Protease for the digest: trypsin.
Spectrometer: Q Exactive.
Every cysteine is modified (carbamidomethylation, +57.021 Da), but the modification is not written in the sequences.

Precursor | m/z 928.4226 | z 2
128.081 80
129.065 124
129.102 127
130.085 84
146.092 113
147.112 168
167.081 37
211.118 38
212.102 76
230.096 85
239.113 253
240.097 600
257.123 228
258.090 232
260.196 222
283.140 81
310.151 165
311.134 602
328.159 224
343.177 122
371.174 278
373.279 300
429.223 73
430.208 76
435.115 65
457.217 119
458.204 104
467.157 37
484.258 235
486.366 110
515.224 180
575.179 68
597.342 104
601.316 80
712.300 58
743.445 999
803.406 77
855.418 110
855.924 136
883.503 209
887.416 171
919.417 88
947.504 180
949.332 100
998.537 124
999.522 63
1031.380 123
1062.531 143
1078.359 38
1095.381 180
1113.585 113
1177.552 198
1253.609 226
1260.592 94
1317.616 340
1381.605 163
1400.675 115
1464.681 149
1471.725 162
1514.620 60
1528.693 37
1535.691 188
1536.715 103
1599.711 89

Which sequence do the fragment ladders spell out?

Precursor at m/z 928.4226 and 2+, hence neutral mass 1854.831 Da.

We read the y series from the C-terminus, starting from water plus a proton (19.018):
y1 147.112: +128.094 = K
y2 260.196: +113.084 = L/I
y3 373.279: +113.083 = L/I
y4 486.366: +113.087 = L/I
y6 743.445: +257.079 = maybe C(+57.02) + P; order not shown
y8 947.504: +204.059 = maybe G + M(+15.99); order not shown
y9 1062.531: +115.027 = D
y10 1177.552: +115.021 = D
y12 1381.605: +204.053 = maybe G + M(+15.99); order not shown
y13 1528.693: +147.088 = F
y14 1599.711: +71.018 = A
Gap from the last y ion to MH+: 256.13 = a gap consistent with Q + Q

b ladder (N-terminus first), start = proton (1.007):
b2 257.123: +256.116 = a gap consistent with Q + Q
b3 328.159: +71.036 = A

Sequence with mass gaps: [gap 256.116]AF[gap 204.053]DD[gap 204.059][gap 257.079]LLLK. Read L as L or I.

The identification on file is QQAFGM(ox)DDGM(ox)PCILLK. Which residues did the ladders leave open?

- QQ: calculated 256.117, observed 256.116
- GM(ox): calculated 204.057, observed 204.053
- GM(ox): calculated 204.057, observed 204.059
- PC(cam): calculated 257.083, observed 257.079
Calculated mass 1854.831 Da; observed 1854.831 Da.

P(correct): 99%
Peak assignments: 129.102 -> y1-H2O, 130.085 -> y1-NH3, 147.112 -> y1, 230.096 -> PC-CO internal, 239.113 -> b2-H2O, 240.097 -> b2-NH3, 257.123 -> b2, 258.090 -> PC internal, 260.196 -> y2, 310.151 -> b3-H2O, 311.134 -> b3-NH3, 328.159 -> b3, 371.174 -> PCI internal, 373.279 -> y3, 435.115 -> GM(ox)DD internal, 457.217 -> b4-H2O, 458.204 -> b4-NH3, 467.157 -> FGM(ox)D internal, 484.258 -> PCIL internal, 486.366 -> y4, 515.224 -> b5-NH3, 597.342 -> PCILL internal, 743.445 -> y6, 883.503 -> y8-CH4SO, 919.417 -> parent-H2O++, 947.504 -> y8, 949.332 -> b9-NH3, 1062.531 -> y9, 1095.381 -> b10-H2O, 1177.552 -> y10, 1260.592 -> y11-CH4SO, 1317.616 -> y12-CH4SO, 1381.605 -> y12, 1464.681 -> y13-CH4SO, 1528.693 -> y13, 1599.711 -> y14